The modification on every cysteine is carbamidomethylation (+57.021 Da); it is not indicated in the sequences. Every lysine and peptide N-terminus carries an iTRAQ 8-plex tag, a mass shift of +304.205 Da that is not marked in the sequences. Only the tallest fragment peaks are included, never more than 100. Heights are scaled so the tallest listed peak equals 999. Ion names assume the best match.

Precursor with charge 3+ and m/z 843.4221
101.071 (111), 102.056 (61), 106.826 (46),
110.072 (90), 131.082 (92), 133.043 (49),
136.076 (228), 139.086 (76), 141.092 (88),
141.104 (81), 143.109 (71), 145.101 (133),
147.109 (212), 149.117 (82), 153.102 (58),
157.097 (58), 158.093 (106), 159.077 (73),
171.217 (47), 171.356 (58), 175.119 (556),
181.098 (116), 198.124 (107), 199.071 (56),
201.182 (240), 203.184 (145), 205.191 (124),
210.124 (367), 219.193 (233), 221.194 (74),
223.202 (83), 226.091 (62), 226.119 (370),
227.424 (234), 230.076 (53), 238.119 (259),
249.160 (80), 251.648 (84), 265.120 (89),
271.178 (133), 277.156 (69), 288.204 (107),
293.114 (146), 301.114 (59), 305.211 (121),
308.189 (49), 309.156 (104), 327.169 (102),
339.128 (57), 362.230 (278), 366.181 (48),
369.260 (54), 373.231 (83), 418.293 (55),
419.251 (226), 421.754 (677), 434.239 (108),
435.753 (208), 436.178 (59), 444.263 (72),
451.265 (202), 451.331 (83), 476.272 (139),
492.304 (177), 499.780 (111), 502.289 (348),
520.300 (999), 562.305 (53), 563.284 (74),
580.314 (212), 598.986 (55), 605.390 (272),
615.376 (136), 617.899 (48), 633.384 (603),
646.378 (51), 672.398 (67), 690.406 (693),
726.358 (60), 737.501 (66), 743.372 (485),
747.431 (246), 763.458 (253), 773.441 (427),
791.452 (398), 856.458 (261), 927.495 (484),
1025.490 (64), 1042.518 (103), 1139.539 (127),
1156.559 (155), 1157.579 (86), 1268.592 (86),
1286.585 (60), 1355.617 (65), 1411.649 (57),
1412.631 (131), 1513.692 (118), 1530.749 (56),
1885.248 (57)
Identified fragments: no ion series assigned
Putative IDs: no confident match
Observed mass: 2527.244 Da

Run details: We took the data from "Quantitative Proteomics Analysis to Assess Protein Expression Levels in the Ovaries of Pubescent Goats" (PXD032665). The sample originates from Capra hircus. Sample conditions: strain: Anhui white goat; material: ovary; itraq mix: prepubertal and pubertal ovaries. Proteolytic enzyme: trypsin. MS/MS acquired on Q Exactive HF.